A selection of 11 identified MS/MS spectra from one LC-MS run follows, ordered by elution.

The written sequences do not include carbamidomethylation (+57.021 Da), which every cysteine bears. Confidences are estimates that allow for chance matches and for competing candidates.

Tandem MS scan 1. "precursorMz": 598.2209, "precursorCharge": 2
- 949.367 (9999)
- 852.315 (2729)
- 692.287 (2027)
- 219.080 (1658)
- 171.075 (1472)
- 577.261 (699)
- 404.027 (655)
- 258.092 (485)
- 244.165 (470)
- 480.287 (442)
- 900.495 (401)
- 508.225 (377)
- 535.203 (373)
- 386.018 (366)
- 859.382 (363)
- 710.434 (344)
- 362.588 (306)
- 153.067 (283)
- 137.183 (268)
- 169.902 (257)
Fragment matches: 577.261: y5, 692.287: y6, 852.315: y7, 949.367: y8, 219.080: a2, 258.092: int. PC
Candidate: DMPCDEESGR - 0.90
Error: -0.7 ppm | Neutral mass: 1194.427 Da | Order taken from the database: D1-M2, E6-R10

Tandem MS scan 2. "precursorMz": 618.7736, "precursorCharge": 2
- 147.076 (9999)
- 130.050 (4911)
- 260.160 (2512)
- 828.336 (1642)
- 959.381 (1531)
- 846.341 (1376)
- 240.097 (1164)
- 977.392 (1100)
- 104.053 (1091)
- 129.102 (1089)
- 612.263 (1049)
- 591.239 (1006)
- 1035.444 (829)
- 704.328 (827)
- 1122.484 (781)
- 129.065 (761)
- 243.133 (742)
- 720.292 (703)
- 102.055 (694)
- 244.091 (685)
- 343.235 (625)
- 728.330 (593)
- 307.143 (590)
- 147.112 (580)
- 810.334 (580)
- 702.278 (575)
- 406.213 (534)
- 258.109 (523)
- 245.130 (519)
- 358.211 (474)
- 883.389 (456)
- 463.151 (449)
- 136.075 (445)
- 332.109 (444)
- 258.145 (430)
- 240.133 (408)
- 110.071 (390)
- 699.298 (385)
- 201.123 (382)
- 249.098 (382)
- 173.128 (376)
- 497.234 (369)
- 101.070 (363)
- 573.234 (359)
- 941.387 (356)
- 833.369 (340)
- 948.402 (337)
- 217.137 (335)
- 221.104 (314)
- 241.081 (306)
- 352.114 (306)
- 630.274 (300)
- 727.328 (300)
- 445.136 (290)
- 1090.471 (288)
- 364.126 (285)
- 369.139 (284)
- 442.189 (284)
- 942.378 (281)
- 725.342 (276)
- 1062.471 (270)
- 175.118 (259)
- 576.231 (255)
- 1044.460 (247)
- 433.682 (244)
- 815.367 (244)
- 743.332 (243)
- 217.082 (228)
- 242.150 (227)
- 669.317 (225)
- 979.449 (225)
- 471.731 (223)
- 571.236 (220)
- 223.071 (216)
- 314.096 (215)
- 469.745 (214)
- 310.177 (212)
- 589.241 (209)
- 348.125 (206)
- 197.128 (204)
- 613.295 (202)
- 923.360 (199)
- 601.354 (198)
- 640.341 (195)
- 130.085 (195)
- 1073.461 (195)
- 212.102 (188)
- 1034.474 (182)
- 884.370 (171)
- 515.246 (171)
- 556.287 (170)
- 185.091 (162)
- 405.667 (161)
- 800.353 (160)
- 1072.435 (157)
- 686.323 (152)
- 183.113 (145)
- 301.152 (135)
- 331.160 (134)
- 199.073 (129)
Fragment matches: 147.076: y1, 260.160: y2, 979.449: y8, 258.109: b2, 515.246: b4, 630.274: b5, 846.341: b7, 977.392: b8, 1090.471: b9, 129.065: y1-H2O, 130.050: y1-NH3, 242.150: y2-H2O, 243.133: y2-NH3, 833.369: y7-NH3, 240.097: b2-H2O, 241.081: b2-NH3, 369.139: b3-H2O, 497.234: b4-H2O, 612.263: b5-H2O, 699.298: b6-H2O, 828.336: b7-H2O, 959.381: b8-H2O, 102.055: a1, 1062.471: a9, 199.073: int. SE-H2O, 217.082: int. SE, 217.137: int. ML-CO, 240.133: int. EK-H2O, 245.130: int. ML, 258.145: int. EK, 314.096: int. DSE-H2O, 331.160: int. KDS, 332.109: int. DSE, 348.125: int. SEM, 463.151: int. DSEM, 101.070: Q immonium, 104.053: M immonium
Candidate: EQEKDSEMLQ - 0.99
Error: -1.1 ppm | Neutral mass: 1235.533 Da | Order taken from the database: E1-Q2, E3-K4, S6-E7

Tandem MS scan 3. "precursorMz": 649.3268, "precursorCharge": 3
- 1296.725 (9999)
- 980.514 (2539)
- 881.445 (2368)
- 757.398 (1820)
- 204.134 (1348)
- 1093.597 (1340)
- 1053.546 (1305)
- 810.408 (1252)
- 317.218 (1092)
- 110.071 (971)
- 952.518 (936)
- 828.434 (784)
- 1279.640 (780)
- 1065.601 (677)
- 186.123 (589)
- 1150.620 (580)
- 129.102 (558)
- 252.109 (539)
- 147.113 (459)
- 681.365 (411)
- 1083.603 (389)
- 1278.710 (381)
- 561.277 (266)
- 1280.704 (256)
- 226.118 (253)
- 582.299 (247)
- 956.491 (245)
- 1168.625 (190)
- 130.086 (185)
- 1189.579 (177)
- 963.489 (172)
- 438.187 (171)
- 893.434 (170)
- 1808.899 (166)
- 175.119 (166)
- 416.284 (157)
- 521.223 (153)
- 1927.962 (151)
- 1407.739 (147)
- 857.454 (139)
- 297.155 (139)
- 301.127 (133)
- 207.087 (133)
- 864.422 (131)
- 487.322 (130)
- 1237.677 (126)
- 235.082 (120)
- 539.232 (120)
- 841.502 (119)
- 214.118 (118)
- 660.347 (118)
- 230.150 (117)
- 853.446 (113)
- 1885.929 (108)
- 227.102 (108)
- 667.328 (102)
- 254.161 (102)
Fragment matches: 175.119: y1, 561.277: y4, 660.347: y5, 757.398: y6, 828.434: y7, 956.491: y8, 1053.546: y9, 1279.640: y11, 1407.739: y12, 1808.899: y15, 252.109: b2, 438.187: b3, 539.232: b4, 667.328: b5, 893.434: b7, 1189.579: b10, 235.082: b2-NH3, 521.223: b4-H2O, 297.155: int. PQA, 110.071: H immonium
Candidate: HNWTKPEPQAPVAWER - 0.99
Error: -0.5 ppm | Neutral mass: 1944.959 Da | Order taken from the database: P6-E7, A13-E15

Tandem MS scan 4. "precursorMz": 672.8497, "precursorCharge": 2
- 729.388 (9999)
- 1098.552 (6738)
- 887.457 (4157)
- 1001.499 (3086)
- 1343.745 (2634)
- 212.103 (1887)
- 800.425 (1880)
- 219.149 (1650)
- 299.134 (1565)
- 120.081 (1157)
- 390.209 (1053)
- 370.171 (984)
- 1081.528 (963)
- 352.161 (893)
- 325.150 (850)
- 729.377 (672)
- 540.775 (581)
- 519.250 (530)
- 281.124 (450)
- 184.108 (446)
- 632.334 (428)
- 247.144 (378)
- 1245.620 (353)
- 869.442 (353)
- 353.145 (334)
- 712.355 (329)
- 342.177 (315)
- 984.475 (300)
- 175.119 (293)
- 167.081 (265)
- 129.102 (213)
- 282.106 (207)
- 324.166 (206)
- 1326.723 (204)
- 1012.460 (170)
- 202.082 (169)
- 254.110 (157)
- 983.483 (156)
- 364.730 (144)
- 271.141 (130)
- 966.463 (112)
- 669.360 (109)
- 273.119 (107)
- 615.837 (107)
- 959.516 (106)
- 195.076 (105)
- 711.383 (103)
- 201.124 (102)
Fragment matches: 175.119: y1, 390.209: y4, 519.250: y5, 632.334: y6, 729.388: y7, 800.425: y8, 887.457: y9, 1001.499: y10, 1098.552: y11, 1245.620: y12, 247.144: b2, 711.383: y7-H2O, 712.355: y7-NH3, 869.442: y9-H2O, 983.483: y10-H2O, 984.475: y10-NH3, 1081.528: y11-NH3, 540.775: y11-H2O^2, 219.149: a2, 184.108: int. PN-CO, 202.082: int. NS, 212.103: int. PN, 273.119: int. NSA, 281.124: int. PNS-H2O, 299.134: int. PNS, 370.171: int. PNSA, 120.081: F immonium
Candidate: VFPNSAPLEGGTR - 0.99
Error: +1.1 ppm | Neutral mass: 1343.685 Da | Order taken from the database: G10-T12

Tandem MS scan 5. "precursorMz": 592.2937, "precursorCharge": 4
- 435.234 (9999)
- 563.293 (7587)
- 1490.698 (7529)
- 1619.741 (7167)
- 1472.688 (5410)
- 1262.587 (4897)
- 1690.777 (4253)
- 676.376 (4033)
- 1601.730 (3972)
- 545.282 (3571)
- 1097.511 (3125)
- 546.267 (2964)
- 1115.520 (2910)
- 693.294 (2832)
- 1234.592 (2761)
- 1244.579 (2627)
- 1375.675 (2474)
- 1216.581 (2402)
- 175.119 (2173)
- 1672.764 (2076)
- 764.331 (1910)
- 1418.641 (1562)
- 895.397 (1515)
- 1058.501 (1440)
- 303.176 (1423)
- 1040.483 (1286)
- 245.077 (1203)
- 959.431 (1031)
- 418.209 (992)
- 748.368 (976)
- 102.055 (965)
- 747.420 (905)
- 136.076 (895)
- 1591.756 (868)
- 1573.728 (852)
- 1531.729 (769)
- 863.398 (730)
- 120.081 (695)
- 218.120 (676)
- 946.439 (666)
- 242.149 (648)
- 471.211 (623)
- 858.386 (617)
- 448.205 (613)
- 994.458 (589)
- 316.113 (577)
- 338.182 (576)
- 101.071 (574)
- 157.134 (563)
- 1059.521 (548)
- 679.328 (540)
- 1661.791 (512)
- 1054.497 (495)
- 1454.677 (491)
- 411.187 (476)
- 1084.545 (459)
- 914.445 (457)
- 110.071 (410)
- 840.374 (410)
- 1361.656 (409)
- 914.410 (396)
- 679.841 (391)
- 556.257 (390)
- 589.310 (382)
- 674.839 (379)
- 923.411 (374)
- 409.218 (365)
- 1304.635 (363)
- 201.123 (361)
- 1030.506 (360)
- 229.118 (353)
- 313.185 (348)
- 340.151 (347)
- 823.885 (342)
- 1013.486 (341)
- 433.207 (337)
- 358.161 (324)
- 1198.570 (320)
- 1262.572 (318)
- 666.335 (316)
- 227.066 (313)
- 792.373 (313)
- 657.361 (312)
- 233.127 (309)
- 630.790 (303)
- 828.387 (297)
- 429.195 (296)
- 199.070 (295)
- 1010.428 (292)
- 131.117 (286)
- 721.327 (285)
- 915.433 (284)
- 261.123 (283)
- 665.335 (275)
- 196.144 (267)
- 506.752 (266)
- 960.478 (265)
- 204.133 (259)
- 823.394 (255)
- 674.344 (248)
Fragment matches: 175.119: y1, 338.182: y2, 435.234: y3, 218.120: y3^2, 563.293: y4, 676.376: y5, 747.420: y6, 721.327: b7, 858.386: b8, 959.431: b9, 1058.501: b10, 1115.520: b11, 1262.587: b12, 1375.675: b13, 1490.698: b14, 1619.741: b15, 1690.777: b16, 418.209: y3-NH3, 545.282: y4-H2O, 546.267: y4-NH3, 914.445: y16-NH3^2, 840.374: b8-H2O, 471.211: b9-H2O^2, 1040.483: b10-H2O, 1097.511: b11-H2O, 1244.579: b12-H2O, 679.328: b13-H2O^2, 1472.688: b14-H2O, 1601.730: b15-H2O, 1672.764: b16-H2O, 102.055: a1, 1030.506: a10, 1234.592: a12, 1591.756: a15, 201.123: int. TV, 227.066: int. DE-H2O, 229.118: int. LD, 233.127: int. PY-CO, 242.149: int. IQ, 245.077: int. DE, 261.123: int. PY, 313.185: int. AIQ, 316.113: int. DEA, 340.151: int. LDE-H2O, 358.161: int. LDE, 409.218: int. AHTV, 429.195: int. LDEA, 433.207: int. GFLD, 101.071: Q immonium, 110.071: H immonium, 120.081: F immonium, 136.076: Y immonium
Candidate: EGPTHQAHTVGFLDEAIQPYR - 0.99
Error: +0.2 ppm | Neutral mass: 2365.146 Da | Order taken from the database: E1-A7

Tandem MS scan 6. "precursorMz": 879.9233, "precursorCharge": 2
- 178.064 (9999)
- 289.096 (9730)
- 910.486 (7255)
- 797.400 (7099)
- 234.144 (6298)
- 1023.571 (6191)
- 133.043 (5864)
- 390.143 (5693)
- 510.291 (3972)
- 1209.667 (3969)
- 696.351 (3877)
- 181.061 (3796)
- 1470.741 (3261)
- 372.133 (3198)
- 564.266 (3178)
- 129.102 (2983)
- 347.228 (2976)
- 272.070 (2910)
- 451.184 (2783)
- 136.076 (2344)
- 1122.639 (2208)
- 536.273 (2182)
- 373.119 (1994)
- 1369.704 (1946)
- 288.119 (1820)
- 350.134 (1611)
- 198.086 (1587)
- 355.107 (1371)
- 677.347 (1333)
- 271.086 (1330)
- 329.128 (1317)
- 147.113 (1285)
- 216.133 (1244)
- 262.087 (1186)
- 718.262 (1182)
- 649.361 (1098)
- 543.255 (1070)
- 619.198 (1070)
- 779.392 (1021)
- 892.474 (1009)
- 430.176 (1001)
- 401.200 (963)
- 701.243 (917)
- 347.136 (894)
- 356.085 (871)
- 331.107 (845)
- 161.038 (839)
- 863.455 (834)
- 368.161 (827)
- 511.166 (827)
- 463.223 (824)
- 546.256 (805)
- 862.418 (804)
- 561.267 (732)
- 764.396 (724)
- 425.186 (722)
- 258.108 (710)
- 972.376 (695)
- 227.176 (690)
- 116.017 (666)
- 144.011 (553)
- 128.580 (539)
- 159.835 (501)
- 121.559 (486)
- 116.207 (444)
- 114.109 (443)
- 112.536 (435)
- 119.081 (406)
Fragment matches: 147.113: y1, 234.144: y2, 347.228: y3, 510.291: y4, 696.351: y6, 797.400: y7, 910.486: y8, 1023.571: y9, 1122.639: y10, 1209.667: y11, 1369.704: y12, 1470.741: y13, 289.096: b2, 390.143: b3, 129.102: y1-H2O, 216.133: y2-H2O, 779.392: y7-H2O, 892.474: y8-H2O, 271.086: b2-H2O, 272.070: b2-NH3, 372.133: b3-H2O, 373.119: b3-NH3, 619.198: b5-H2O, 718.262: b6-H2O, 133.043: a1, 227.176: int. IL, 262.087: int. TC, 288.119: int. TGE, 329.128: int. CSV-H2O, 347.136: int. CSV, 350.134: int. GEY, 401.200: int. LTGE, 451.184: int. TGEY, 136.076: Y immonium
Candidate: CQTCSVILTGEYISK - 0.99
Error: -0.4 ppm | Neutral mass: 1757.832 Da | Order taken from the database: C1-Q2, G10-E11

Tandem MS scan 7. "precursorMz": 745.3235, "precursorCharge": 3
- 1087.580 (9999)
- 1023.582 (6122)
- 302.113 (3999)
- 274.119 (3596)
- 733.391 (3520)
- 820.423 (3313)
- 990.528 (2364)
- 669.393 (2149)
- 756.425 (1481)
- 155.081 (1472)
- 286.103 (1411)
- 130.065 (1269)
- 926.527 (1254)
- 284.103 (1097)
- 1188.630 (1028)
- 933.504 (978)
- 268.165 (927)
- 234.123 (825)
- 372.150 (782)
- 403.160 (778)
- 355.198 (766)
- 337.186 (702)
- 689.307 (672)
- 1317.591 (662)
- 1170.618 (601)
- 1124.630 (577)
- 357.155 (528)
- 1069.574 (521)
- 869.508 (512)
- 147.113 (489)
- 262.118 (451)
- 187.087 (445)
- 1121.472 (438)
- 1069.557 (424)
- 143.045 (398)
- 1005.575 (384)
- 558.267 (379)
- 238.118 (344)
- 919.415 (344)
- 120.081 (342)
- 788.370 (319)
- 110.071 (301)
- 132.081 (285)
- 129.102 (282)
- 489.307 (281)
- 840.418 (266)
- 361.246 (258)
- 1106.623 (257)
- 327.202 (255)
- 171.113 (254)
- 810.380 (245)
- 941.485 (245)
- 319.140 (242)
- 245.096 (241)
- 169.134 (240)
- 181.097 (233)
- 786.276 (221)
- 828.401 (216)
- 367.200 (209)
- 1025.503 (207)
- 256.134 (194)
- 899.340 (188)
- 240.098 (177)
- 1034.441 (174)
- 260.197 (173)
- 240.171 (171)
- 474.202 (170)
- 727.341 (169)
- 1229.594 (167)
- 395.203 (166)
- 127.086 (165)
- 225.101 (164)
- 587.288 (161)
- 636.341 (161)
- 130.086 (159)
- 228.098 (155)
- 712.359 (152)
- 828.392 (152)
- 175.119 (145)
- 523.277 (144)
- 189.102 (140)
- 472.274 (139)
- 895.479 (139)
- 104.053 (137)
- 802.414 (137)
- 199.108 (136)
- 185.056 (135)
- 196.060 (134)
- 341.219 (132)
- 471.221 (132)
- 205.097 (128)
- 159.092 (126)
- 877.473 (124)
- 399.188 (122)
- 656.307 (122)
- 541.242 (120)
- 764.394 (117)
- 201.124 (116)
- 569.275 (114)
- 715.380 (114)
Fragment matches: 175.119: y1, 395.203: y3, 558.267: y4, 689.307: y5, 788.370: y6, 919.415: y7, 1034.441: y8, 1121.472: y9, 1317.591: y11, 541.242: y4-NH3, 786.276: b7-H2O, 104.053: M immonium, 110.071: H immonium
Candidate: EM[Oxidation]TDSSHIPVSDMVMYGYR - 0.90
Error: -0.1 ppm | Neutral mass: 2232.949 Da | Order taken from the database: E1-I8, P9-V10, G17-Y18

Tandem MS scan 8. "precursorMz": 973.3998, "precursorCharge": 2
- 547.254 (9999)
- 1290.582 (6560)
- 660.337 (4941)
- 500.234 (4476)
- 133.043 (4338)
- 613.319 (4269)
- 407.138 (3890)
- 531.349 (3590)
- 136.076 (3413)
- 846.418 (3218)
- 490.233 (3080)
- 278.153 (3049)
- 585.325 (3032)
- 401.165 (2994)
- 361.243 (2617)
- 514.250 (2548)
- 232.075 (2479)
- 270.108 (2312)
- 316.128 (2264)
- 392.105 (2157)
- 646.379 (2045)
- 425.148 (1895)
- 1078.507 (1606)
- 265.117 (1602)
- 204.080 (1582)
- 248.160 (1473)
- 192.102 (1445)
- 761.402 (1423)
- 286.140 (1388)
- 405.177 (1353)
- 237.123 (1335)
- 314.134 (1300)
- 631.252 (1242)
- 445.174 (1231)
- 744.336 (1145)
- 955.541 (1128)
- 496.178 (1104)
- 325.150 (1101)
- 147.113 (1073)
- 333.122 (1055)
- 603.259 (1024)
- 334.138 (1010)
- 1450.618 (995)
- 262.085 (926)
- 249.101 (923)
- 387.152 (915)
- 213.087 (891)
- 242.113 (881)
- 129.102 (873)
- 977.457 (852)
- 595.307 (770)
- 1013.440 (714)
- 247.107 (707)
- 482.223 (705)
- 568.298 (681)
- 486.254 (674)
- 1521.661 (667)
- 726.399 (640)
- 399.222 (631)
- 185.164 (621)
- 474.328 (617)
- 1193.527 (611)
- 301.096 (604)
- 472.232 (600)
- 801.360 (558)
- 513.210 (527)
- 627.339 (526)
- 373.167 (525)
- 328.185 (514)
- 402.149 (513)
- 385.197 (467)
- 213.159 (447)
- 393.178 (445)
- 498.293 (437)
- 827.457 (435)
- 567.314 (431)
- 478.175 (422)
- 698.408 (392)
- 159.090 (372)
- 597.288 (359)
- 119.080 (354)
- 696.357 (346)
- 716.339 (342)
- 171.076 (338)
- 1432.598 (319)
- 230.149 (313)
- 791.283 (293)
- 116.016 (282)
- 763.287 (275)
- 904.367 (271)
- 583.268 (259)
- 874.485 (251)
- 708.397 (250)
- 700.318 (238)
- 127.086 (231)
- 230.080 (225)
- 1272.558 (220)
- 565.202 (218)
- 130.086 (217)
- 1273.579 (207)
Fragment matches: 147.113: y1, 278.153: y2, 393.178: y3, 490.233: y4, 547.254: y5, 660.337: y6, 846.418: y7, 977.457: y8, 1078.507: y9, 1193.527: y10, 1290.582: y11, 1450.618: y12, 1521.661: y13, 265.117: b2, 425.148: b3, 129.102: y1-H2O, 130.086: y1-NH3, 1432.598: y12-H2O, 247.107: b2-H2O, 407.138: b3-H2O, 478.175: b4-H2O, 237.123: a2, 270.108: int. GPD, 314.134: int. PDT, 333.122: int. TCA, 392.105: int. CAC, 445.174: int. PDTM, 631.252: int. PDTMW, 744.336: int. PDTMWL, 133.043: C(cam) immonium, 136.076: Y immonium, 159.090: W immonium
Candidate: YTCACPDTMWLGPDMK - 0.99
Error: -1.4 ppm | Neutral mass: 1944.785 Da | Order taken from the database: Y1-T2

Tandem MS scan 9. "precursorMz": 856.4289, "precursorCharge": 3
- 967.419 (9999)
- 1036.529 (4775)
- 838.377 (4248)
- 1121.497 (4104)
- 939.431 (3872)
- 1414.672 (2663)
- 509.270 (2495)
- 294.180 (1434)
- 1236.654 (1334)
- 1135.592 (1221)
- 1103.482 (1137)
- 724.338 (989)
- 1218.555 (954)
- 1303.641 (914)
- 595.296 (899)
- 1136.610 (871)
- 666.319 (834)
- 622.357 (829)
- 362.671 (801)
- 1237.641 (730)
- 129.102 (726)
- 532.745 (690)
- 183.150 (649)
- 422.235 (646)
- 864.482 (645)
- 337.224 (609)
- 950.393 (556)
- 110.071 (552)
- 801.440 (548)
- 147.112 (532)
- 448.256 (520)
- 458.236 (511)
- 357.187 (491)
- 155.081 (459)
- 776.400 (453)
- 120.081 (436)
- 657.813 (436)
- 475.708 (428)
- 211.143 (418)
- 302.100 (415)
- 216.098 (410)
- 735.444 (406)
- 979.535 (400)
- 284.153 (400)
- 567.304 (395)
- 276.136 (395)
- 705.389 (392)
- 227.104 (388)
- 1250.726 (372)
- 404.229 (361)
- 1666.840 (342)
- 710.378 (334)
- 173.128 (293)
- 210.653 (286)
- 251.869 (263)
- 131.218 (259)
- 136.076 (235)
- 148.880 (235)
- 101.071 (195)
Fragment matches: 147.112: y1, 294.180: y2, 422.235: y3, 509.270: y4, 622.357: y5, 735.444: y6, 864.482: y7, 1036.529: y9, 1135.592: y10, 1236.654: y11, 357.187: b3, 458.236: b4, 595.296: b5, 724.338: b6, 362.671: b6^2, 838.377: b7, 967.419: b8, 532.745: b9^2, 1121.497: b10, 1218.555: b11, 666.319: b12^2, 129.102: y1-H2O, 404.229: y3-H2O, 950.393: b8-NH3, 1103.482: b10-H2O, 657.813: b12-NH3^2, 1414.672: b13-H2O, 939.431: a8, 155.081: int. PG, 183.150: int. PL-CO, 211.143: int. PL, 216.098: int. SQ, 227.104: int. EP, 276.136: int. QF, 302.100: int. GDE, 101.071: Q immonium, 110.071: H immonium, 120.081: F immonium
Candidate: RAETHENEPGPLTVGDELLSQFK - 0.99
Error: -0.6 ppm | Neutral mass: 2566.265 Da | Order taken from the database: R1-E3, G15-D16

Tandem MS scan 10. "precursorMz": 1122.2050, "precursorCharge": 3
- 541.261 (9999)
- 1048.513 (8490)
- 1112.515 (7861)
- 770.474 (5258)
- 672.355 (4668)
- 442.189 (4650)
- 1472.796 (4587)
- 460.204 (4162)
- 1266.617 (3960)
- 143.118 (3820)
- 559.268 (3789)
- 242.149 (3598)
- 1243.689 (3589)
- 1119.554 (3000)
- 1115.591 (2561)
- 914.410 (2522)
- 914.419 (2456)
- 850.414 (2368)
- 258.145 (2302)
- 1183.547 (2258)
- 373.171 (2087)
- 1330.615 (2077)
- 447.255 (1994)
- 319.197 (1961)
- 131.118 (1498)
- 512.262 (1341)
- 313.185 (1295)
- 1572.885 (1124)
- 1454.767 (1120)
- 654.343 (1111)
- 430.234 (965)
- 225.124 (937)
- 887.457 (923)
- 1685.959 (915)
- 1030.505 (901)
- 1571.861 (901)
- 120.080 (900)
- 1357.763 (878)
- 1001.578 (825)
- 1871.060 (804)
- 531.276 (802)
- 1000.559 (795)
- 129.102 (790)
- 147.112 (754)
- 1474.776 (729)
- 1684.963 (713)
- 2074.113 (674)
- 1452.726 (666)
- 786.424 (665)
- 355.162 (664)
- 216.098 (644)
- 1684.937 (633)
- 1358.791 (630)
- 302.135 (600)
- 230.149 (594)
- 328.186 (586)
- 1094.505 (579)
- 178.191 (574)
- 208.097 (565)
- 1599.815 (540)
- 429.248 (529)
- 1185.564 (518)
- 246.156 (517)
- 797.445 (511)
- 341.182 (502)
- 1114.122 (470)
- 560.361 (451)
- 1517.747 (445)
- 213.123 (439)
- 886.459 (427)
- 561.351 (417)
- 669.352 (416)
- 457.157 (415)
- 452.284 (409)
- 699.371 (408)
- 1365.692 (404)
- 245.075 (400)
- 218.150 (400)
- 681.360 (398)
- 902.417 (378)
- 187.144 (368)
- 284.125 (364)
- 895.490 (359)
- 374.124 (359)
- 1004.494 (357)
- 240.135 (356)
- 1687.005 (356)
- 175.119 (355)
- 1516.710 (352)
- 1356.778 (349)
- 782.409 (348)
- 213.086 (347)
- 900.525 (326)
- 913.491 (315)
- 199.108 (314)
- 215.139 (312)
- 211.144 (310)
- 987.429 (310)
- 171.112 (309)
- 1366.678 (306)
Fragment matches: 175.119: y1, 246.156: y2, 512.262: y4, 914.419: y8, 1112.515: y10, 1183.547: y11, 1330.615: y12, 1516.710: y14, 242.149: b2, 313.185: b3, 699.371: b7, 913.491: b9, 850.414: y8-CH4SO, 1048.513: y10-CH4SO, 1094.505: y10-H2O, 1119.554: y11-CH4SO, 1266.617: y12-CH4SO, 1365.692: y13-CH4SO, 1452.726: y14-CH4SO, 225.124: b2-NH3, 681.360: b7-H2O, 782.409: b8-H2O, 895.490: b9-H2O, 120.080: F immonium
Candidate: LQAETGVTISQVDEETFSVFAPTPSAM[Oxidation]HEAR - 0.90
Error: +0.1 ppm | Neutral mass: 3363.593 Da | Order taken from the database: L1-Q2, E4-V7, T8-I9, S10-F17, S18-V19, P22-T23, P24-M27, H28-E29

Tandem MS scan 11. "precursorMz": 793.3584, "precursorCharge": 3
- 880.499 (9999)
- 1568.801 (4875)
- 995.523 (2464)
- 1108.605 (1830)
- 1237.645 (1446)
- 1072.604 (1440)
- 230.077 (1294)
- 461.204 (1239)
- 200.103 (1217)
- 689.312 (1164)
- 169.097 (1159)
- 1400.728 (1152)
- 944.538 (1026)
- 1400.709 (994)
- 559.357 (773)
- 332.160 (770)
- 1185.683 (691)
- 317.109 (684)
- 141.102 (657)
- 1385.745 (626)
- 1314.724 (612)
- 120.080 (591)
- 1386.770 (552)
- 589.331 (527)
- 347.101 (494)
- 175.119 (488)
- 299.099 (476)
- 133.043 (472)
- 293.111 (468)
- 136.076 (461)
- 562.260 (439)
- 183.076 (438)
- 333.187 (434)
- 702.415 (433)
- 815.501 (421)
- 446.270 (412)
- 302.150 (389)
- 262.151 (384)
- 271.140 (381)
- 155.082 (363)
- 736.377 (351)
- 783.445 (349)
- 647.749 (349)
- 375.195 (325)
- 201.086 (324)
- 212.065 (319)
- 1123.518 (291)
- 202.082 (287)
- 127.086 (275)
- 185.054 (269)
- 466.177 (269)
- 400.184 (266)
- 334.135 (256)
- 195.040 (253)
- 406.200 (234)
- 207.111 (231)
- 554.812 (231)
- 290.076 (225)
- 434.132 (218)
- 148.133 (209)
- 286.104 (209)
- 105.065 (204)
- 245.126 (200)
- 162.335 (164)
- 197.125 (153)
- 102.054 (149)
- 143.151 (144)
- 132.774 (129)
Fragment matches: 175.119: y1, 262.151: y2, 333.187: y3, 446.270: y4, 559.357: y5, 783.445: y7, 880.499: y8, 995.523: y9, 1108.605: y10, 554.812: y10^2, 1237.645: y11, 1400.709: y12, 736.377: y13^2, 1568.801: y14, 230.077: b2, 317.109: b3, 245.126: y2-NH3, 1123.518: y20-NH3^2, 212.065: b2-H2O, 299.099: b3-H2O, 202.082: a2, 141.102: int. PA-CO, 169.097: int. PA, 293.111: int. YE, 302.150: int. GFP, 332.160: int. PAY, 347.101: int. CEG, 434.132: int. SCEG, 461.204: int. PAYE, 689.312: int. PAYELD, 102.054: E immonium, 120.080: F immonium, 133.043: C(cam) immonium, 136.076: Y immonium
Candidate: DNSCEGFPAYELDPSHLLASR - 0.99
Error: -4.7 ppm | Neutral mass: 2377.053 Da | Order taken from the database: D1-N2, C4-F7, S15-H16

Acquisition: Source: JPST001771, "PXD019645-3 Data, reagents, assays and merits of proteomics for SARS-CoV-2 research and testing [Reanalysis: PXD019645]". Experimental condition: material: cells. The peptides come from proteins digested with trypsin. These spectra were measured on Orbitrap Fusion Lumos.